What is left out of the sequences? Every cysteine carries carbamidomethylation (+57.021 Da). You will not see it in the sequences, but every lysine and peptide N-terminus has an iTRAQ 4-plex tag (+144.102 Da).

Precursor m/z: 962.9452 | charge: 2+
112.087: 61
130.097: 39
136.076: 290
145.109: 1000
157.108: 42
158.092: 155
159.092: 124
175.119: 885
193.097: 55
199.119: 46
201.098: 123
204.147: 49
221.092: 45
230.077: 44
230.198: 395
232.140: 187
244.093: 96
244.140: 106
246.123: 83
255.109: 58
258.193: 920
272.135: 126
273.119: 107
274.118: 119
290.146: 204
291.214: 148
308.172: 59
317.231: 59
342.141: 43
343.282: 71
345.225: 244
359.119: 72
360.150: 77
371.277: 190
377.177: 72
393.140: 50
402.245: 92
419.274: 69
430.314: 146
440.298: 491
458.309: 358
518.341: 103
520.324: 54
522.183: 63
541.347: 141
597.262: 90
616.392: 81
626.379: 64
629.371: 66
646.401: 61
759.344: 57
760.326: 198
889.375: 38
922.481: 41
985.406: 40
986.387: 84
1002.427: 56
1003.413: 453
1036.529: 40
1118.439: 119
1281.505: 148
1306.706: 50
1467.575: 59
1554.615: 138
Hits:
- LISWYDNEYGYSN[Deamidated]R: 99%
Chemical formula: C85[13C]3H121N20[15N]O28; Mass error: -0.1 ppm; Intensity explained: 80%
Assignments: 145.11 -> cleaved tag, 258.19 -> b1, 175.12 -> y1, 440.30 -> b3-18, 1003.41 -> y8, 230.20 -> a1, 458.31 -> b3, 136.08 -> Imm-Y, 290.15 -> y2, 760.33 -> y6, 371.28 -> b2, 158.09 -> y1-17, 1281.51 -> y10, 430.31 -> a3, 1554.62 -> y12, 272.14 -> y2-18, 159.09 -> Imm-W, 1118.44 -> y9, 274.12 -> SW internal, 273.12 -> y2-17, 244.09 -> NE internal, 597.26 -> y5, 986.39 -> y8-17, 246.12 -> SW-28 internal, 360.15 -> y3-17, 377.18 -> y3, 359.12 -> DNE internal, 343.28 -> a2, 626.38 -> b4-18, 522.18 -> YDNE internal, 112.09 -> Imm-R-17, 1467.58 -> y11, 193.10 -> YG-28 internal, 393.14 -> YDN internal, 221.09 -> YG internal, 230.08 -> DN internal, 157.11 -> y1-18, 922.48 -> b6, 1036.53 -> b7, 985.41 -> y8-18, 889.38 -> y7

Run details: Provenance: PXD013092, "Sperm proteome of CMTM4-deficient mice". The sample under study is from Mus musculus. Recorded for this sample: material: sperm; itraq mix: Cmtm4 knockout and wild type. The peptides come from proteins digested with trypsin. The data come from Q Exactive.